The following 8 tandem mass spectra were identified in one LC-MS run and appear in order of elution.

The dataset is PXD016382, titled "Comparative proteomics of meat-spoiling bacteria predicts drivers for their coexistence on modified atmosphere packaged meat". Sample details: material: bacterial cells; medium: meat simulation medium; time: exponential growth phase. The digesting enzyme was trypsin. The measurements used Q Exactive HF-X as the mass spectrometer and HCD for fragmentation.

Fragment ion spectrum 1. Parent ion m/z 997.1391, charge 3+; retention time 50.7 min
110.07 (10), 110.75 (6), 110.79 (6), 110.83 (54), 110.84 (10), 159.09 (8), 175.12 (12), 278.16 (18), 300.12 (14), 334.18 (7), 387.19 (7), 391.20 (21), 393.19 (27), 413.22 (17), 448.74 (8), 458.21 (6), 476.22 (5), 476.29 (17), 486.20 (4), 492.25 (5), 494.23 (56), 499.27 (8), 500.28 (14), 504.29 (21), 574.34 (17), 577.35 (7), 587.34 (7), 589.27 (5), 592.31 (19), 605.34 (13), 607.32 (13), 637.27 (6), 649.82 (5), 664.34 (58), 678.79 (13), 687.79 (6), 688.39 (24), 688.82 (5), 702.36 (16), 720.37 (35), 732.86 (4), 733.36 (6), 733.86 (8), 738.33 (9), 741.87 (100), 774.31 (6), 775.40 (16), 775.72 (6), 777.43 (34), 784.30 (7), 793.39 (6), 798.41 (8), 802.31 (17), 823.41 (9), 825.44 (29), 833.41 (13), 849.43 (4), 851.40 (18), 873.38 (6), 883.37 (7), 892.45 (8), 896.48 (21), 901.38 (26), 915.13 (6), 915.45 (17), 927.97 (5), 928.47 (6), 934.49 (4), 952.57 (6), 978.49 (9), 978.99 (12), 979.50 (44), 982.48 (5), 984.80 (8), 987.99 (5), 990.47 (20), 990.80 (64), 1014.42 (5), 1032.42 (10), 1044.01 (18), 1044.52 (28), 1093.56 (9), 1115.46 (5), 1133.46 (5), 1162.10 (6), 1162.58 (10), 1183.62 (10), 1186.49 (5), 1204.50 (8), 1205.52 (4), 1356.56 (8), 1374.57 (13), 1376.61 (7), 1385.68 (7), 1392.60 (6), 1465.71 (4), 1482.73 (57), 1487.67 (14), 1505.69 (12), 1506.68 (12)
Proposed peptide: EDGSFEHVMTASTIPSDWTAHNGSAALR via the M+2 peak (prob. 0.99)
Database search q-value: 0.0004
Precursor neutral mass: 2988.395 Da (M+2 peak)
Assignments: 175.12 y1; 574.34 y6; 825.44 y8; 413.22 y8++; 896.48 y9; 448.74 y9++; 499.27 y10++; 1183.62 y11; 592.31 y11++; 649.82 y12++; 1385.68 y13; 1482.73 y14; 741.87 y14++; 798.41 y15++; 892.45 y17++; 927.97 y18++; 978.49 y19++; 1044.01 y20++; 1093.56 y21++; 802.31 b7; 901.38 b8; 1032.42 b9; 1204.50 b11; 1392.60 b13; 1505.69 b14; 1465.71 y14-NH3; 732.86 y14-H2O++; 733.36 y14-NH3++; 784.30 b7-H2O; 883.37 b8-H2O; 1014.42 b9-H2O; 1115.46 b10-H2O; 1186.49 b11-H2O; 637.27 b12-H2O++; 1374.57 b13-H2O; 687.79 b13-H2O++; 1487.67 b14-H2O; 774.31 a7; 873.38 a8; 990.47 precursor-H2O+++; 990.80 precursor-NH3+++; 300.12 PSD internal; 486.20 PSDW internal; 110.07 immonium H; 159.09 immonium W; 733.86 y14-NH3++ iso1; 928.47 y18++ iso1; 978.99 y19++ iso1; 1044.52 y20++ iso1

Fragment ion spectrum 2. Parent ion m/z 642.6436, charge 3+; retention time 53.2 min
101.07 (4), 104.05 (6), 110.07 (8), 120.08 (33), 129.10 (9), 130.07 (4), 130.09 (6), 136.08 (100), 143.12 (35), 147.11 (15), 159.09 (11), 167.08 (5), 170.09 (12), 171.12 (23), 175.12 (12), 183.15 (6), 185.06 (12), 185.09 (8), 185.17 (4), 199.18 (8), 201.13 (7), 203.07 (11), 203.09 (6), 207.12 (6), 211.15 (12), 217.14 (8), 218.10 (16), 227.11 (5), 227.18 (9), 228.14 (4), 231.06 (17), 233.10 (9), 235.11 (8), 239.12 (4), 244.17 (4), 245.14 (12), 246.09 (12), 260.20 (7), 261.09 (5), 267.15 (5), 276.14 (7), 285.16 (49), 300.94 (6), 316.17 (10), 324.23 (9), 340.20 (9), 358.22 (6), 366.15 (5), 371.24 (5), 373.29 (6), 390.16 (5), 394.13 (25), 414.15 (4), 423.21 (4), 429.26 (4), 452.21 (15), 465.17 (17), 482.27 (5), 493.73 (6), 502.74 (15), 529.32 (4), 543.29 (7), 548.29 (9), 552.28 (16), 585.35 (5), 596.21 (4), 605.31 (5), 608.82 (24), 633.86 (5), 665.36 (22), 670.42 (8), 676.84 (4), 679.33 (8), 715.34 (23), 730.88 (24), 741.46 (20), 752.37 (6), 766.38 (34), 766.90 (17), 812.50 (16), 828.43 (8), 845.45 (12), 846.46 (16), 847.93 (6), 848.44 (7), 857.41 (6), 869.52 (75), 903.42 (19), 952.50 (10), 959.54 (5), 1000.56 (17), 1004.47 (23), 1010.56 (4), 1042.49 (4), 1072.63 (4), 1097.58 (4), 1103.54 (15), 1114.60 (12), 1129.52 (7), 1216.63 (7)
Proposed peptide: DDYAMIIVTHSMSQASR via the M+1 peak (prob. 0.99)
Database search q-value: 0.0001
Precursor neutral mass: 1924.909 Da (M+1 peak)
Assignments: 175.12 y1; 548.29 y5; 679.33 y6; 903.42 y8; 452.21 y8++; 1004.47 y9; 502.74 y9++; 1103.54 y10; 552.28 y10++; 1216.63 y11; 608.82 y11++; 665.36 y12++; 730.88 y13++; 847.93 y15++; 231.06 b2; 394.13 b3; 465.17 b4; 596.21 b5; 493.73 y9-H2O++; 203.07 a2; 316.17 AMI internal; 358.22 MII internal; 429.26 AMII internal; 101.07 immonium Q; 104.05 immonium M; 110.07 immonium H; 136.08 immonium Y

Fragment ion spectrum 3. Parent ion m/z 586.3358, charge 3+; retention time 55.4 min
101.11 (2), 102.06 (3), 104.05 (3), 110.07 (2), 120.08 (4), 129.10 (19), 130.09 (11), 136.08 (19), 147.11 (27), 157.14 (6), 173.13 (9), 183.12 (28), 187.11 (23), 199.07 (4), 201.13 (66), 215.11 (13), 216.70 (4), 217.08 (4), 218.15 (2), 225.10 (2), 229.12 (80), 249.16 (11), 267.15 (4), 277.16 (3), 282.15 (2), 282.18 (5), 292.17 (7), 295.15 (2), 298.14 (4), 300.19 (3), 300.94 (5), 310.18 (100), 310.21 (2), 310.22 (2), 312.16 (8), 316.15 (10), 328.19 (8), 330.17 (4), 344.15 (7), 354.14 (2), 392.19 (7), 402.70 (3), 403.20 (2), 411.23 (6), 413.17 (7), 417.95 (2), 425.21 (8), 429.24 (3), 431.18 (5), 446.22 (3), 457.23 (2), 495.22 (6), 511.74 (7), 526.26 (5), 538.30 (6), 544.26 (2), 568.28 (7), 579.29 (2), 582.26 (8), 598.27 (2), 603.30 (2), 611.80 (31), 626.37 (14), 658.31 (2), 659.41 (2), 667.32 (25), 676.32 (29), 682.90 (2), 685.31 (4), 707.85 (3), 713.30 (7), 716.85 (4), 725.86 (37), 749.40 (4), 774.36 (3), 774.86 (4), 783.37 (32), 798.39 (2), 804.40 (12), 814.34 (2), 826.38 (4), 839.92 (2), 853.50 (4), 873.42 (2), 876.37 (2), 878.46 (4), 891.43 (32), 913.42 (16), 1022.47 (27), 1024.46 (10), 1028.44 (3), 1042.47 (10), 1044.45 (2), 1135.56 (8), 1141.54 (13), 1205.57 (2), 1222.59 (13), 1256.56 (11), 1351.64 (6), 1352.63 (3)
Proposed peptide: LYDIPTTVGHAVASIAK via the M+1 peak (prob. 0.99)
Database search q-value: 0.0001
Precursor neutral mass: 1755.986 Da (M+1 peak)
Assignments: 147.11 y1; 218.15 y2; 659.41 y7; 853.50 y9; 626.37 y13++; 682.90 y14++; 277.16 b2; 392.19 b3; 129.10 y1-H2O; 130.09 y1-NH3; 201.13 y2-NH3; 249.16 a2; 101.11 immonium K; 110.07 immonium H; 136.08 immonium Y

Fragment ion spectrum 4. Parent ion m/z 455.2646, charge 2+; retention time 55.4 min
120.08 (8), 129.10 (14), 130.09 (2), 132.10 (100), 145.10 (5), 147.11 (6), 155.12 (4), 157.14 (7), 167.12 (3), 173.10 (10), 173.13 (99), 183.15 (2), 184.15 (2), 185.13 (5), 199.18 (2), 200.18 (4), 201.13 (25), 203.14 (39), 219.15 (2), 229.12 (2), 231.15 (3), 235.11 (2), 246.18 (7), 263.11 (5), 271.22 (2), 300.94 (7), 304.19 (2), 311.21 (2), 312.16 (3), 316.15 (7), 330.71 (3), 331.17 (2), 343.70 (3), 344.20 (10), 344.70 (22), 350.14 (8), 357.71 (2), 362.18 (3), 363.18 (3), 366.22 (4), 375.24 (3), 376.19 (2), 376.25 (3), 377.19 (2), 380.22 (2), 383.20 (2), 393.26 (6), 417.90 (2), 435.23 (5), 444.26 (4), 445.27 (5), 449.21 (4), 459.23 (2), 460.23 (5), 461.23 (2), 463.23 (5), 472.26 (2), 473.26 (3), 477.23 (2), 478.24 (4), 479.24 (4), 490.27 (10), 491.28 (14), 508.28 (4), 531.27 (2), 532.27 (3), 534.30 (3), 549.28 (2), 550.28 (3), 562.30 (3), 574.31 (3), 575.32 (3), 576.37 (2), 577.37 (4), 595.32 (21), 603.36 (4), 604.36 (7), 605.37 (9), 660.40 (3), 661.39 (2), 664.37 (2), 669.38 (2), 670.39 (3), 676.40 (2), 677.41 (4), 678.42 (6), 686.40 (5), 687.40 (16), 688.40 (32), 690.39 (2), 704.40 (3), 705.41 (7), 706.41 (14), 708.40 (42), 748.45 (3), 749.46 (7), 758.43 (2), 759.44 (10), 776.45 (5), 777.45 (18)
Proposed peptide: SLLSDFVK via the M+1 peak (prob. 0.99)
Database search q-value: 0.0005
Precursor neutral mass: 908.515 Da (M+1 peak)
Assignments: 147.11 y1; 246.18 y2; 393.26 y3; 508.28 y4; 595.32 y5; 708.40 y6; 201.13 b2; 129.10 y1-H2O; 130.09 y1-NH3; 375.24 y3-H2O; 490.27 y4-H2O; 690.39 y6-H2O; 173.13 a2; 316.15 LSD internal; 350.14 SDF internal; 362.18 DFV internal; 449.21 SDFV internal; 463.23 LSDF internal; 120.08 immonium F

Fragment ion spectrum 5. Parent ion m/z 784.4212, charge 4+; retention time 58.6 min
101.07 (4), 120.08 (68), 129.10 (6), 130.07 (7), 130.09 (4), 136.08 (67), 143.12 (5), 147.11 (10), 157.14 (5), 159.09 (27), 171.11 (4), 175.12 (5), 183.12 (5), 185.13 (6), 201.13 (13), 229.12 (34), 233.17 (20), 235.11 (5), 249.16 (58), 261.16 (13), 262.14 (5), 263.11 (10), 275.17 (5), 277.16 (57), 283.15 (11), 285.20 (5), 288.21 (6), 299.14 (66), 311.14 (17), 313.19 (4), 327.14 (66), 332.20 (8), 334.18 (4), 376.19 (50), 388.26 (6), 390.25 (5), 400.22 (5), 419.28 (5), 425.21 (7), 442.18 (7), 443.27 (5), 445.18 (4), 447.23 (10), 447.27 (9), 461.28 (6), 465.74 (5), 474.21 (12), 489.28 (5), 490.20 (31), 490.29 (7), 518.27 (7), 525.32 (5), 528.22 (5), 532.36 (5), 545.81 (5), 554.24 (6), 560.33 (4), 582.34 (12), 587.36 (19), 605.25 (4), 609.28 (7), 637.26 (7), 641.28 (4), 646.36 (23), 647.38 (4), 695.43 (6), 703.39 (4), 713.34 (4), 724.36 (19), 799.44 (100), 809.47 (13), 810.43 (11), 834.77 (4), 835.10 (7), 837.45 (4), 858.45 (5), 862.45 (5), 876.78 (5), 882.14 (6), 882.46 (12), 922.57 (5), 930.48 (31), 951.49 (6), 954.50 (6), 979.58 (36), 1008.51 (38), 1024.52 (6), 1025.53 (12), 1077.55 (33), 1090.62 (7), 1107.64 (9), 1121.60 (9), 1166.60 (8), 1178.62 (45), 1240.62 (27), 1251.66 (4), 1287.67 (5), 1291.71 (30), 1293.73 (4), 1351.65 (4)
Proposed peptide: IDFLAAGIGNIHGAYPDNWQGLNLGHLQK via the M+2 peak (prob. 0.98)
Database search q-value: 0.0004
Precursor neutral mass: 3133.656 Da (M+2 peak)
Assignments: 147.11 y1; 275.17 y2; 388.26 y3; 525.32 y4; 582.34 y5; 695.43 y6; 809.47 y7; 922.57 y8; 979.58 y9; 490.29 y9++; 1107.64 y10; 1293.73 y11; 810.43 y14++; 1024.52 y18++; 1166.60 y21++; 1251.66 y23++; 834.77 y23+++; 858.45 y24+++; 229.12 b2; 376.19 b3; 489.28 b4; 129.10 y1-H2O; 130.09 y1-NH3; 1090.62 y10-NH3; 545.81 y10-NH3++; 201.13 a2; 461.28 a4; 313.19 LAAG internal; 332.20 FLA internal; 447.23 DFLA internal; 641.28 PDNWQ internal; 101.07 immonium Q; 120.08 immonium F; 136.08 immonium Y; 159.09 immonium W; 835.10 y23+++ iso1

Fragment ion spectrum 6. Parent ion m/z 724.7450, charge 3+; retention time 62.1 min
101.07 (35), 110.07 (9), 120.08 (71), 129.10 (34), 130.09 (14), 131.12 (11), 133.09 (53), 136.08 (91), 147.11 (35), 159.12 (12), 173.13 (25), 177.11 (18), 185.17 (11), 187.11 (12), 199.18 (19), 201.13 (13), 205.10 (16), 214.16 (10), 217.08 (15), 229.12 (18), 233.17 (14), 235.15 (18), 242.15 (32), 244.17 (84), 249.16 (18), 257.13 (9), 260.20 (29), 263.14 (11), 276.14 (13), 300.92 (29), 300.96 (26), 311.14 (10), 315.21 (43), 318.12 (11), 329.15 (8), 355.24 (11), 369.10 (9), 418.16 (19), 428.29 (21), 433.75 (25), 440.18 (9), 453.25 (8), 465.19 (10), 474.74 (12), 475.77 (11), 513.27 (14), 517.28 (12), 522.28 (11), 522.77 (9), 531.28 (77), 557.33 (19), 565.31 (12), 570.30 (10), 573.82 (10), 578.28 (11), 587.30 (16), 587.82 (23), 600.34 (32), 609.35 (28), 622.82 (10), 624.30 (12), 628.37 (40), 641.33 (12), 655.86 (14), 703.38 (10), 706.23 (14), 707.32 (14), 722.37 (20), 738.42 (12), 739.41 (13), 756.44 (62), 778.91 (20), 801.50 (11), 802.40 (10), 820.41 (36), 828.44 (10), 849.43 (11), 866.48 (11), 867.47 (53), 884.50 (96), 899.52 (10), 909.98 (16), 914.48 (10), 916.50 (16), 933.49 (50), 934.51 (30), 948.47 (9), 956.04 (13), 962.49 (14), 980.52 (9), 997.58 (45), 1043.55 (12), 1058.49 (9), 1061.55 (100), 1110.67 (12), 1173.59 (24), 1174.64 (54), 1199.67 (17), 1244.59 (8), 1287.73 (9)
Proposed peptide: FGYTHTLIQIIQQAELAPK via the M+1 peak (prob. 0.99)
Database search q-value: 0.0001
Precursor neutral mass: 2171.213 Da (M+1 peak)
Assignments: 147.11 y1; 244.17 y2; 315.21 y3; 428.29 y4; 557.33 y5; 628.37 y6; 756.44 y7; 884.50 y8; 997.58 y9; 1110.67 y10; 205.10 b2; 707.32 b6; 820.41 b7; 933.49 b8; 1061.55 b9; 531.28 b9++; 1174.64 b10; 587.82 b10++; 1287.73 b11; 129.10 y1-H2O; 130.09 y1-NH3; 738.42 y7-H2O; 739.41 y7-NH3; 866.48 y8-H2O; 867.47 y8-NH3; 433.75 y8-H2O++; 802.40 b7-H2O; 1043.55 b9-H2O; 522.28 b9-H2O++; 522.77 b9-NH3++; 214.16 IQ-CO internal; 242.15 IQ internal; 257.13 QQ internal; 311.14 QAE-H2O internal; 329.15 QAE internal; 355.24 LIQ internal; 453.25 THTL internal; 101.07 immonium Q; 110.07 immonium H; 120.08 immonium F; 136.08 immonium Y

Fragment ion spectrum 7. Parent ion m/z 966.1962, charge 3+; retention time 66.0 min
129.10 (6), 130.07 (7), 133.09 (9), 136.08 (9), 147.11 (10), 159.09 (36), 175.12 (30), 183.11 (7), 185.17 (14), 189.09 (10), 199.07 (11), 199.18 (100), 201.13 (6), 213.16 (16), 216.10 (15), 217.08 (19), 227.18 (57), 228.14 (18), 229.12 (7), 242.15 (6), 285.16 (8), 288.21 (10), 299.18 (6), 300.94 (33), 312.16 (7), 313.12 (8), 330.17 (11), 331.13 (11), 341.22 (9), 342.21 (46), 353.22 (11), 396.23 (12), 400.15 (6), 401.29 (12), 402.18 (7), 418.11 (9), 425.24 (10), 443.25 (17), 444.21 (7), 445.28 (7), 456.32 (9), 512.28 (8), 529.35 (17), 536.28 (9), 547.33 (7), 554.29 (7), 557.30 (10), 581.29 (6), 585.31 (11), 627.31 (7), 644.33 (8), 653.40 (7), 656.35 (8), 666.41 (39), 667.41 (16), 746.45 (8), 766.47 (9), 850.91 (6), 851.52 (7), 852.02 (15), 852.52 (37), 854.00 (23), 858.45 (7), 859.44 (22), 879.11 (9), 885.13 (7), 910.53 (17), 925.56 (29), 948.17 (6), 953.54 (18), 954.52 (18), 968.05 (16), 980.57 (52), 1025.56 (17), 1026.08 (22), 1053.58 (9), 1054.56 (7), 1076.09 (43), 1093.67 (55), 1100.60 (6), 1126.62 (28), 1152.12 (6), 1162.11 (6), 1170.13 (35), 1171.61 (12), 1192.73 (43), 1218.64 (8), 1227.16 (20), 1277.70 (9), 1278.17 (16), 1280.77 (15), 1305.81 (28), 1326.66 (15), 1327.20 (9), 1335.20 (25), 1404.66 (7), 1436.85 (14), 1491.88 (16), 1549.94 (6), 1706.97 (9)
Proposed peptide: LLDTNSTTDDISQWLVIQSVHQLIR via the M+1 peak (prob. 0.99)
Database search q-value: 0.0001
Precursor neutral mass: 2895.567 Da (M+1 peak)
Assignments: 175.12 y1; 288.21 y2; 401.29 y3; 529.35 y4; 666.41 y5; 852.52 y7; 980.57 y8; 1093.67 y9; 547.33 y9++; 1192.73 y10; 1305.81 y11; 653.40 y11++; 1491.88 y12; 746.45 y12++; 1706.97 y14; 854.00 y14++; 910.53 y15++; 968.05 y16++; 1025.56 y17++; 1076.09 y18++; 1126.62 y19++; 1170.13 y20++; 1227.16 y21++; 1277.70 y22++; 1335.20 y23++; 227.18 b2; 342.21 b3; 443.25 b4; 557.30 b5; 644.33 b6; 1404.66 b13; 1218.64 y21-NH3++; 1326.66 y23-NH3++; 425.24 b4-H2O; 627.31 b6-NH3; 199.18 a2; 183.11 IS-H2O internal; 185.17 LV-CO internal; 189.09 ST internal; 199.07 DT-H2O internal; 201.13 IS internal; 213.16 LV internal; 216.10 TN internal; 217.08 DT internal; 229.12 LD internal; 242.15 IQ internal; 312.16 LDT-H2O internal; 313.12 DTN-H2O internal; 330.17 LDT internal; 331.13 DTN internal; 341.22 VIQ internal; 444.21 LDTN internal; 159.09 immonium W

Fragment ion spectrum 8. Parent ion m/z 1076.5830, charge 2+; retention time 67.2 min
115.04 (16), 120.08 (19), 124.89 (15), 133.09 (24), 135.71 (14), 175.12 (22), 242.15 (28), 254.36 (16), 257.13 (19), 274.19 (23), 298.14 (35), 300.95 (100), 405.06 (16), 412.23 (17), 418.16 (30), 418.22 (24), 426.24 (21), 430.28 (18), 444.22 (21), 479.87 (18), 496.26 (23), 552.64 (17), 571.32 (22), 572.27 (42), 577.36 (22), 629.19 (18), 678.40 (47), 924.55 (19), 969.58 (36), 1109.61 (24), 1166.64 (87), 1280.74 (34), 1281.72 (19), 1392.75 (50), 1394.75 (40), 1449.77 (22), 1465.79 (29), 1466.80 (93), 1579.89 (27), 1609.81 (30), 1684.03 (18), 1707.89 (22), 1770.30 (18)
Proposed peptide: DSLQQIADLGGQFVTFGVVR via the M+2 peak (prob. 0.99)
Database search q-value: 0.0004
Precursor neutral mass: 2151.151 Da (M+2 peak)
Assignments: 175.12 y1; 274.19 y2; 430.28 y4; 577.36 y5; 678.40 y6; 924.55 y8; 1109.61 y10; 1166.64 y11; 1394.75 y13; 1465.79 y14; 444.22 b4; 572.27 b5; 298.14 b3-H2O; 120.08 immonium F; 1466.80 y14 iso1